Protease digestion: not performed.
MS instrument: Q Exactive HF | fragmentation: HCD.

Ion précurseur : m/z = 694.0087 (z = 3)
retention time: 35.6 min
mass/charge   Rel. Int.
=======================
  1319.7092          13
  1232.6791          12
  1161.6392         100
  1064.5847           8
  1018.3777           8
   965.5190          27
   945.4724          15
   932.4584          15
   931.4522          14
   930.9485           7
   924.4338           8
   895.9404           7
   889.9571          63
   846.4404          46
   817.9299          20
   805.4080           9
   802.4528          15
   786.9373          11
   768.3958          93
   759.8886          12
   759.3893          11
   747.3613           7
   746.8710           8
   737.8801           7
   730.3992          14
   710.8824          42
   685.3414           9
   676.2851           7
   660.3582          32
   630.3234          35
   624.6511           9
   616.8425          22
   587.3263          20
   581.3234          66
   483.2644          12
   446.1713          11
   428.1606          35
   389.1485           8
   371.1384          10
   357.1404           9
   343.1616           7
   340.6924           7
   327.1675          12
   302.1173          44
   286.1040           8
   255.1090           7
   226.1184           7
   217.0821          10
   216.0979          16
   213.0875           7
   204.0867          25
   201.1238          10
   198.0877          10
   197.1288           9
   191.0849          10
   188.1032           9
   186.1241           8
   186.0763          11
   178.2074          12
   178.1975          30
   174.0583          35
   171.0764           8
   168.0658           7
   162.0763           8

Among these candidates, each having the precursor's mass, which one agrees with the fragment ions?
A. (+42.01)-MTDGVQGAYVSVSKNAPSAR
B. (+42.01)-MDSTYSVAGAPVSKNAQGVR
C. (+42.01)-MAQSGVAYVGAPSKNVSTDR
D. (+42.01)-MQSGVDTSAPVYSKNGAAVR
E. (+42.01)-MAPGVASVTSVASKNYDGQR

The answer is D.

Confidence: 0.99
Explained peaks:
587.3263  y6
802.4528  y8
965.5190  y9
483.2644  y9 2+
1064.5847  y10
1161.6392  y11
581.3234  y11 2+
1232.6791  y12
616.8425  y12 2+
1319.7092  y13
660.3582  y13 2+
710.8824  y14 2+
768.3958  y15 2+
817.9299  y16 2+
846.4404  y17 2+
889.9571  y18 2+
174.0583  b1
302.1173  b2
389.1485  b3
446.1713  b4
759.3893  y15-H2O 2+
759.8886  y15-NH3 2+
945.4724  y19-NH3 2+
371.1384  b3-H2O
428.1606  b4-H2O
188.1032  internal QS-CO
197.1288  internal PV
198.0877  internal QS-H2O
216.0979  internal QS
217.0821  internal DT